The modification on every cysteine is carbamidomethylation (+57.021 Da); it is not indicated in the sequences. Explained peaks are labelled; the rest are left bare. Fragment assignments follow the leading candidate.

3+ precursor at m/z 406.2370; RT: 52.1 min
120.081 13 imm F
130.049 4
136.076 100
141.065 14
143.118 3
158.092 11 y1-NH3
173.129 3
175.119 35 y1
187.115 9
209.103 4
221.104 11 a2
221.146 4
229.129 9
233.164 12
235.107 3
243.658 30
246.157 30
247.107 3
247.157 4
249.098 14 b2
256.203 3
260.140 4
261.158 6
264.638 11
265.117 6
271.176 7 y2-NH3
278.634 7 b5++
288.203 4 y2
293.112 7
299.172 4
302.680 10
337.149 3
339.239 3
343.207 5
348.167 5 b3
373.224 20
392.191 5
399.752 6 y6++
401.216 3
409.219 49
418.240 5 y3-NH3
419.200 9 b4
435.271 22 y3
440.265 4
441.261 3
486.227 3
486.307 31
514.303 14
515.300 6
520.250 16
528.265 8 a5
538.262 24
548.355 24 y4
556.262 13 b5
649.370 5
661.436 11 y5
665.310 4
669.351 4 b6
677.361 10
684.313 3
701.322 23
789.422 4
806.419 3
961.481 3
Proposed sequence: (pyro)-EHVAHLLFLR (0.65)
Measured neutral mass: 1215.689 Da

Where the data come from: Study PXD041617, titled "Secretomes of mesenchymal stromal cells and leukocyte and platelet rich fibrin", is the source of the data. The sample was taken from Homo sapiens. Experimental condition: material: L-PRF conditioned medium; extract: conditioned medium, 3 kDa ultrafiltration. Proteins were proteolysed with trypsin. For these measurements the instrument was LTQ Orbitrap Elite and fragmentation was done by HCD.